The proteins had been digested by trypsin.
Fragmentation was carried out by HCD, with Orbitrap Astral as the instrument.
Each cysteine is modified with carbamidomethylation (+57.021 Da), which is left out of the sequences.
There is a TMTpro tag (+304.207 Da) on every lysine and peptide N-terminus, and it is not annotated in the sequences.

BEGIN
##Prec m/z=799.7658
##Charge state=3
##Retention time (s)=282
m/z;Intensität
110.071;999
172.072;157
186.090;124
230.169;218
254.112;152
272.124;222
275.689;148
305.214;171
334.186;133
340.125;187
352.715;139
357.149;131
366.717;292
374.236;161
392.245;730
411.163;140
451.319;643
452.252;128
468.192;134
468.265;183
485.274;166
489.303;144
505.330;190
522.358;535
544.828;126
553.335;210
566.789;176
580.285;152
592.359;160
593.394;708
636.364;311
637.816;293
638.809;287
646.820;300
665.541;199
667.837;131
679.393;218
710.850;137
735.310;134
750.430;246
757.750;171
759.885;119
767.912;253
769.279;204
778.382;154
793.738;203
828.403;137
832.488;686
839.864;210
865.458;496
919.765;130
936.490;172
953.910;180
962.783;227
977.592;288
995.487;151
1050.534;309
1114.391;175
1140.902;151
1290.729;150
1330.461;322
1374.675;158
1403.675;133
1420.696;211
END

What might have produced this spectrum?
LSSSADANGNAQPSSLAAK
ID confidence: very high

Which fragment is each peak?
254.11 internal-PSS-18, 272.12 internal-PSS, 305.21 intact tag, 357.15 internal-ANGN, 451.32 y1, 489.30 y7^2, 505.33 b2, 522.36 y2, 553.34 y8^2, 592.36 b3, 593.39 y3, 679.39 b4, 750.43 b5, 865.46 b6, 936.49 b7, 977.59 y7, 1050.53 b8, 1290.73 y10, 1403.68 b12-17, 1420.70 b12

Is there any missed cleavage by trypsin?
It has none.

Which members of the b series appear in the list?
b2, b3, b4, b5, b6, b7, b8 and b12.

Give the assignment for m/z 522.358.
The peak at m/z 522.358 belongs to y2, i.e. the last 2 residues (AK), charge 1+.